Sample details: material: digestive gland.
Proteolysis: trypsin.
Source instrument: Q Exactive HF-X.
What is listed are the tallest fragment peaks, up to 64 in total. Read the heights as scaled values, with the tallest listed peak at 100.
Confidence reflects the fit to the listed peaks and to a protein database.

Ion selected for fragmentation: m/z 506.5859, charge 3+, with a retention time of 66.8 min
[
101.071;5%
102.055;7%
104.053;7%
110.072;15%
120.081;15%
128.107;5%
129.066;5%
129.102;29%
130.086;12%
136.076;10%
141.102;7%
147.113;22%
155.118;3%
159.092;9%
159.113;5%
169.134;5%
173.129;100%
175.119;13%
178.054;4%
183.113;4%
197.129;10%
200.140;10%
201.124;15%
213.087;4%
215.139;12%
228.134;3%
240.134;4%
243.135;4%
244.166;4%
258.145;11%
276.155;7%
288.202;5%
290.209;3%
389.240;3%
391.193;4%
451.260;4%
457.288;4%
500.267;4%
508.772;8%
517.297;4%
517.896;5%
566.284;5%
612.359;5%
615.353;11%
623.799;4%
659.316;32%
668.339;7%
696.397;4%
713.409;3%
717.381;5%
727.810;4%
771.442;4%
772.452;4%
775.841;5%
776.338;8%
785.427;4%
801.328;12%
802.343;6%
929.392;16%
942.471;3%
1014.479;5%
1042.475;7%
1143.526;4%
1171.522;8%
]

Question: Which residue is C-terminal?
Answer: K = lysine.

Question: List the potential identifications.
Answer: SIADDDRIDQLEK - 99%

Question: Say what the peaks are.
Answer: y1 at 147.113, y2 at 276.155, y3 at 389.240, y4 at 517.297, y7^2 at 451.260, y8^2 at 508.772, y9^2 at 566.284, y10^2 at 623.799, y11^2 at 659.316, b2 at 201.124, y1-H2O at 129.102, y1-NH3 at 130.086, y2-H2O at 258.145, y4-NH3 at 500.267, b2-H2O at 183.113, a2 at 173.129, a3 at 244.166, internal-LE-CO at 215.139, internal-LE at 243.135, immonium Q at 101.071, immonium E at 102.055

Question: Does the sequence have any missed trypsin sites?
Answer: Uncut after R7; total 1.

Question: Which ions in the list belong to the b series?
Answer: b2.

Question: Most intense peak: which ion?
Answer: At m/z 173.129: a2, corresponding to the first 2 residues (SI), charge 1+, minus CO.